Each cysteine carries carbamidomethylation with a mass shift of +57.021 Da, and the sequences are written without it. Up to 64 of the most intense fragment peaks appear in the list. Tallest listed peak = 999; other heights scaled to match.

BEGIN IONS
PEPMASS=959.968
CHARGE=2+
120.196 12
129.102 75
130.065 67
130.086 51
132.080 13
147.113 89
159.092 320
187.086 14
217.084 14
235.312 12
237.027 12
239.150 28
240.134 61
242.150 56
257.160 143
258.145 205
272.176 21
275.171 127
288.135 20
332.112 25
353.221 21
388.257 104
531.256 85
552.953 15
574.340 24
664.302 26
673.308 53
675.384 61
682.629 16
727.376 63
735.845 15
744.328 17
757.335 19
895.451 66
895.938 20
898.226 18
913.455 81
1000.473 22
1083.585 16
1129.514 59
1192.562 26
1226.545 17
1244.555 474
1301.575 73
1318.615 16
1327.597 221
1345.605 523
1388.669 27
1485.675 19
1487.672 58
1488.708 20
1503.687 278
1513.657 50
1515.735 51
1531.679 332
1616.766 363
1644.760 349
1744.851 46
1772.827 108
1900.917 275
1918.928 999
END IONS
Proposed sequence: EGSTRPVWSEDTWLQK
Confidence in the match: confident, 99%
Mods: none
Chemical formula: C85H127N23O28
Theoretical neutral mass: 1917.9221 Da
Explained intensity: 86%
Bonds covered: 11 of 15
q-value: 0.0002
From protein: Peptidyl-prolyl cis-trans isomerase E (LOC113492916, A0A7E5VDX0)
Protein positions: 92-107
Taxon: Trichoplusia ni
Stretches of unproven order: G2-R5, P6-V7
Identified fragments:
y_1-H2O: 129.102
y_1-NH3: 130.086
y_1: 147.113
imm. W: 159.092
internal-SE: 217.084
internal-LQ: 242.150
y_2-H2O: 257.160
y_2-NH3: 258.145
y_2: 275.171
internal-TW: 288.135
internal-SED: 332.112
y_3: 388.257
b_5: 531.256
y_4: 574.340
b_12-H2O++: 664.302
b_12++: 673.308
y_5: 675.384
b_7: 727.376
b_13-H2O++: 757.335
y_15++: 895.451
b_8: 913.455
b_9: 1000.473
b_10: 1129.514
y_9: 1192.562
b_11-H2O: 1226.545
b_11: 1244.555
b_12-H2O: 1327.597
b_12: 1345.605
y_11: 1388.669
a_13: 1503.687
b_13-H2O: 1513.657
b_13: 1531.679
a_14: 1616.766
b_14: 1644.760
b_15: 1772.827
parent: 1918.928

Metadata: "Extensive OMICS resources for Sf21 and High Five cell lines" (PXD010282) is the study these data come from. The study covers Spodoptera frugiperda and Trichoplusia ni. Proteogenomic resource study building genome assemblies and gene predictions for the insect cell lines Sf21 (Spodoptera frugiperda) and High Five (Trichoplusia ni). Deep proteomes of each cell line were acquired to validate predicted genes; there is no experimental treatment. Sample details: strain: High Five; material: cells; extract: tryptic peptides, high pH reversed-phase prefractionated; method: MaxQuant Andromeda peak list, HCD FTMS. Protease for the digest: trypsin. Multiply charged fragments may be listed at their singly charged m/z, since the data were charge-deconvoluted.